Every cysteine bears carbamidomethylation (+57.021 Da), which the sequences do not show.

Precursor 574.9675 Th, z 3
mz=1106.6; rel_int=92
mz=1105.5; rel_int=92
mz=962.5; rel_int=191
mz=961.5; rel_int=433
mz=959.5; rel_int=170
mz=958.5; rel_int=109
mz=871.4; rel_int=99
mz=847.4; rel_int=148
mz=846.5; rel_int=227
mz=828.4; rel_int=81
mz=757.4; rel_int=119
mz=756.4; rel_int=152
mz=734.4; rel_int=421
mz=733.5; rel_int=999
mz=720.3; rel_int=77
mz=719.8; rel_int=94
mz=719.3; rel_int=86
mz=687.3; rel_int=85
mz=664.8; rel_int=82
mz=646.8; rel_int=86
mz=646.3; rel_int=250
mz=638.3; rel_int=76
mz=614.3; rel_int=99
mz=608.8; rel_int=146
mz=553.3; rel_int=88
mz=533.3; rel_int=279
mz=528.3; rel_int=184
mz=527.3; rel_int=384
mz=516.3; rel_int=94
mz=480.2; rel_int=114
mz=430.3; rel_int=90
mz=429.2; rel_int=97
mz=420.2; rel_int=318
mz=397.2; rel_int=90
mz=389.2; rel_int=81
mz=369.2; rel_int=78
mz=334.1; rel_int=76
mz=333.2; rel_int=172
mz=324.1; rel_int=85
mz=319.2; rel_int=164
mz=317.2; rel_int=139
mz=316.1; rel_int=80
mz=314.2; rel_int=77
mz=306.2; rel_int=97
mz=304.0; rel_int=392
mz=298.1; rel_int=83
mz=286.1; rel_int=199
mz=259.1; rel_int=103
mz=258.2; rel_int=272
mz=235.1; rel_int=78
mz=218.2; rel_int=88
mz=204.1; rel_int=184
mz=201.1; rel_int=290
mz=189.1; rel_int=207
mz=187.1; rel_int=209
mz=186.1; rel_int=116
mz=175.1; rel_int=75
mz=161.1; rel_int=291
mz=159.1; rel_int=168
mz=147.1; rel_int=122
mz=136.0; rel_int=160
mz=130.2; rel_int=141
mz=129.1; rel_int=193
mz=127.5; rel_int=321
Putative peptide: VWFGQM[+15.9949]SDTKPLLGK
Match probability: 0.99
Runners-up: -
Mods: oxidation on M6
Calculated mass: 1721.8811 Da
Explained intensity: 28%
Organism: Trichodesmium erythraeum
Measured neutral mass: 1721.881 Da
Order not fixed by the main ion series: V1-W2, G4-Q5, T9-K10, P11-L12
Identified fragments: y1-H2O at 129.1, y1 at 147.1, imm(W) at 159.1, y2-H2O at 186.1, y2-NH3 at 187.1, y2 at 204.1, a2 at 258.2, b2 at 286.1, y3 at 317.2, y10^3 at 369.2, y9^2 or y13^3 at 480.2, y5 at 527.3, y10^2 at 553.3, y12^2 at 646.3, y13^2 at 719.8, y7 at 756.4, y8 at 871.4, y9 at 958.5, y10 at 1105.5

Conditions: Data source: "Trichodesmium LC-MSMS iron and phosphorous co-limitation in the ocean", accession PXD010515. Biological source: Trichodesmium erythraeum IMS101. Experimental condition: strain: IMS101. Protein cleavage by trypsin. The experiment used Orbitrap Fusion as its mass spectrometer. Low-resolution MS/MS; allow 0.5 m/z on fragment masses.